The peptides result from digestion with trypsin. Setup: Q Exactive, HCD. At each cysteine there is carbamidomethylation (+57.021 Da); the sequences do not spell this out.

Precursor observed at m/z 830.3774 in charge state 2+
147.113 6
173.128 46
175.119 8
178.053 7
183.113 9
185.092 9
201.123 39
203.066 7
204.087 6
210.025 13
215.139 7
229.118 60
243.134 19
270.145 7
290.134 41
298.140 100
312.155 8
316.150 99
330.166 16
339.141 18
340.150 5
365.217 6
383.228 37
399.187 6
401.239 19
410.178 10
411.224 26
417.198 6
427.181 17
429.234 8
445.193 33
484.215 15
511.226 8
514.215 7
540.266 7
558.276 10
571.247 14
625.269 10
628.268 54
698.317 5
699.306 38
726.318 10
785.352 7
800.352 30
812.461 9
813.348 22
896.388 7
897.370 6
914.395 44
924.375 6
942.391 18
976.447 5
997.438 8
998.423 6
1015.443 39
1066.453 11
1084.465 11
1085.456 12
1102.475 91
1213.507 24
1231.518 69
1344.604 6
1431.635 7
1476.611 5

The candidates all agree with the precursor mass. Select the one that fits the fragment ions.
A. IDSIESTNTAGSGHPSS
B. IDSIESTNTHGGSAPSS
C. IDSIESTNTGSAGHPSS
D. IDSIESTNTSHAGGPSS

A, IDSIESTNTAGSGHPSS. Count of matched b and y ions: 16 for A, 13 for B, 14 for C and 13 for D.

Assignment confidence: near certain
Interpreted peaks: [(298.140, "b3-H2O"), (316.150, "b3"), (1102.475, "y12"), (1231.518, "y13"), (229.118, "b2"), (628.268, "y7"), (914.395, "y10"), (290.134, "y3"), (1015.443, "y11"), (201.123, "a2"), (699.306, "y8"), (445.193, "int(DSIE)"), (800.352, "y9"), (411.224, "b4-H2O"), (1213.507, "y13-H2O"), (401.239, "a4"), (243.134, "int(IE)"), (339.141, "int(GSGH)"), (330.166, "int(SIE)"), (484.215, "y5"), (571.247, "y6"), (1085.456, "y12-NH3"), (1084.465, "y12-H2O"), (558.276, "b5"), (185.092, "int(PS)"), (312.155, "int(SIE-H2O)"), (429.234, "b4"), (997.438, "y11-H2O"), (203.066, "int(DS)"), (215.139, "int(IE-CO)"), (540.266, "b5-H2O"), (1431.635, "y15"), (896.388, "y10-H2O"), (1344.604, "y14"), (417.198, "int(SIES)"), (998.423, "y11-NH3"), (897.370, "y10-NH3")]